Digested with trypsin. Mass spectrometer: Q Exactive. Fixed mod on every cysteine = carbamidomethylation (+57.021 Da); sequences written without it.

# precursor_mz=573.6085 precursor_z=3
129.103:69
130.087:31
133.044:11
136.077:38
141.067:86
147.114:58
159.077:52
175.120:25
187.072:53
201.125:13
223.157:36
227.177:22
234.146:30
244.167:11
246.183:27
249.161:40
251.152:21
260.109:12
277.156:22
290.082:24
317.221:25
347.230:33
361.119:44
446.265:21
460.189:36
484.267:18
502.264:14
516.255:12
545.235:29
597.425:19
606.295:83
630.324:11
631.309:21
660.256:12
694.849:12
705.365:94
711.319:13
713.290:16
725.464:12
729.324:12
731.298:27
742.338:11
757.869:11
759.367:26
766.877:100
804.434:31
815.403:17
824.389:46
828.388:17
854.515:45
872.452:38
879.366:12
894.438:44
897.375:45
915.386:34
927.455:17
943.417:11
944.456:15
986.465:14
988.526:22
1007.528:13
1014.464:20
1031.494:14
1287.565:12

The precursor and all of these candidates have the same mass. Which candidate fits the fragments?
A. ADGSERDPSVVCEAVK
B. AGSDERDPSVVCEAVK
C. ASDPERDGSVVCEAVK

A
Matched ions (b and y): 16 for A, 14 for B and 11 for C.

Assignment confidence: 0.99
Ions assigned: 129.103 = y1-H2O+; 130.087 = y1-NH3+; 133.044 = immonium C(cam); 147.114 = y1+; 159.077 = a2+; 187.072 = b2+; 246.183 = y2+; 260.109 = VC internal; 290.082 = CE internal; 317.221 = y3+; 361.119 = CEA internal; 446.265 = y4+; 460.189 = VCEA internal; 606.295 = y5+; 630.324 = y11++; 694.849 = y12++; 705.365 = y6+; 713.290 = b7-H2O+; 731.298 = b7+; 757.869 = y14-H2O++; 766.877 = y14++; 804.434 = y7+; 824.389 = y15++; 897.375 = b9-H2O+; 915.386 = b9+; 986.465 = a10+; 988.526 = y9+; 1014.464 = b10+